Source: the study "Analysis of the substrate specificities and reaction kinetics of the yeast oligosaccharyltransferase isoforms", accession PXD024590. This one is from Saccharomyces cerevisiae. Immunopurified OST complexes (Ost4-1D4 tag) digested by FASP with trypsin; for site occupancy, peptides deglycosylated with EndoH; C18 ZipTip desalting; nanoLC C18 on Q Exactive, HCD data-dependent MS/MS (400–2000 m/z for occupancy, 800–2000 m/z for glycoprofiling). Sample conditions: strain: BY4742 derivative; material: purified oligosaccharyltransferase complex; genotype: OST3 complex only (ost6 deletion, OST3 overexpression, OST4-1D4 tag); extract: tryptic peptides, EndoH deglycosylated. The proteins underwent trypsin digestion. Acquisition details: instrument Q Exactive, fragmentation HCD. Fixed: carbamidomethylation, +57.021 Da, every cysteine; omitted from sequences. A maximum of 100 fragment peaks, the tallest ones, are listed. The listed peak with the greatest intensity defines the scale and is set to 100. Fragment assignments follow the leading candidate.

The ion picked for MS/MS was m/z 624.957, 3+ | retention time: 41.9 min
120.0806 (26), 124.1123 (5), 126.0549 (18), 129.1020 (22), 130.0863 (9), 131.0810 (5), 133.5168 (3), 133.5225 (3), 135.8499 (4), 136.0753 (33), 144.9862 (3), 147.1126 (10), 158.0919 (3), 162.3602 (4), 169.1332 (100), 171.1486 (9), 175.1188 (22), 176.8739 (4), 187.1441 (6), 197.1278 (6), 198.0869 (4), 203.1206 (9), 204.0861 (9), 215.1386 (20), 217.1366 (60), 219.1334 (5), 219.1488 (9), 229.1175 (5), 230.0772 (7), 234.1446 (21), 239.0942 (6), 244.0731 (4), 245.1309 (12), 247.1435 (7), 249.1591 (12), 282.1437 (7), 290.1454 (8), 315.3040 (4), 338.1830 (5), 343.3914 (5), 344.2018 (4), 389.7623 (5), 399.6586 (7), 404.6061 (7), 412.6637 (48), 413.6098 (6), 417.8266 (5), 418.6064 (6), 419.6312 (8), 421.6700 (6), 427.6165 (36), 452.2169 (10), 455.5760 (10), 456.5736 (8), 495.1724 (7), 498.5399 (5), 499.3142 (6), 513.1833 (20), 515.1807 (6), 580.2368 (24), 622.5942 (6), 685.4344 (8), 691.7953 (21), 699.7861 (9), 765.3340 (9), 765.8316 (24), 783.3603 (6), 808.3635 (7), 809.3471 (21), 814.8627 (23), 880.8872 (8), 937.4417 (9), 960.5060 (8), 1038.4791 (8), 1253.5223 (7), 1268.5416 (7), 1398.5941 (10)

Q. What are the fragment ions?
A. [(217.1366, "a_2+"), (120.0806, "imm. F"), (814.8627, "y_14++"), (129.1020, "y_1-H2O+"), (809.3471, "y_7+"), (691.7953, "y_12++"), (234.1446, "y_2+"), (245.1309, "b_2+"), (147.1126, "y_1+"), (452.2169, "y_4+"), (130.0863, "y_1-NH3+"), (765.3340, "y_13++"), (937.4417, "y_8+"), (1038.4791, "y_9+"), (1268.5416, "y_11+"), (344.2018, "b_3+")]

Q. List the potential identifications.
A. LMVFNDDTKNQDSMSK - confident, 99%

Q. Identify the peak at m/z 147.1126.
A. The peak at m/z 147.1126 is assigned to y_1+, which represents the last residue (K), charge 1+.

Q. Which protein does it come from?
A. Nucleoporin NUP57 (NUP57, P48837), residues 481 to 496.

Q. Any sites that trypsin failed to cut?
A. 1 in total, after K9.